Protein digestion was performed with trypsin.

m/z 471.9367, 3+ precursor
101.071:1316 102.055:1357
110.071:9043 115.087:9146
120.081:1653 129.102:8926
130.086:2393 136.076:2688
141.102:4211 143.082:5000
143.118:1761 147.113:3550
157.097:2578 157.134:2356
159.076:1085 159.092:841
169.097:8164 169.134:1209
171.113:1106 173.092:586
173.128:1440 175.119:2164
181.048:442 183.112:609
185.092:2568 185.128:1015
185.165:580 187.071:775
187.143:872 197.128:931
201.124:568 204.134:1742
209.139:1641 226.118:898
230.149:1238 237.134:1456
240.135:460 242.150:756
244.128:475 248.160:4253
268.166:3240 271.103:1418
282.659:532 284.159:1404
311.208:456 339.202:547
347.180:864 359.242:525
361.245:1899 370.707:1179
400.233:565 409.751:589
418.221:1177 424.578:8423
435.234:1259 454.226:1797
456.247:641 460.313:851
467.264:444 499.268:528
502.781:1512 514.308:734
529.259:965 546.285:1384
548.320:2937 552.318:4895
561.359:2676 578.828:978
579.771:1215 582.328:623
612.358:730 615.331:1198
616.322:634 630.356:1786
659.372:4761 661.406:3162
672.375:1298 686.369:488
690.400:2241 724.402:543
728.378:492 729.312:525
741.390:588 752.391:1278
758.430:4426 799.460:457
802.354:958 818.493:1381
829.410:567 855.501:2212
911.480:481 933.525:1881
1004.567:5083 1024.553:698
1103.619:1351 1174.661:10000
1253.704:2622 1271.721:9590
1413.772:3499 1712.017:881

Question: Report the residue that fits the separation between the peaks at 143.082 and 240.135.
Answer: The residue mass of proline (P) is 97.053, which matches the gap of 97.053.

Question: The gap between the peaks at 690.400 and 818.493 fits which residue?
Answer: Gap: 128.093 | Match: lysine (K) | Residue mass: 128.095

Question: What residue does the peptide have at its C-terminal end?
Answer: Lysine [K].

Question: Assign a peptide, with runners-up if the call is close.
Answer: AAPAVADKETVLTK
Certainty: 0.99
Runners-up: none in contention

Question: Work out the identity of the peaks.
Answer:
102.055  immonium E
115.087  a2
129.102  y1-H2O
130.086  y1-NH3
143.082  b2
147.113  y1
230.149  y2-H2O
240.135  b3
242.150  int AVA
248.160  y2
268.166  int PAV
339.202  int APAV
361.245  y3
409.751  y7(2+)
418.221  b9-H2O(2+)
424.578  y12(3+)
454.226  int PAVAD
460.313  y4
467.264  y8(2+)
502.781  y9(2+)
552.318  y10(2+)
561.359  y5
578.828  y11-H2O(2+)
582.328  int PAVADK
690.400  y6
724.402  b8
818.493  y7
933.525  y8
1004.567  y9
1103.619  y10
1174.661  y11
1253.704  y12-H2O
1271.721  y12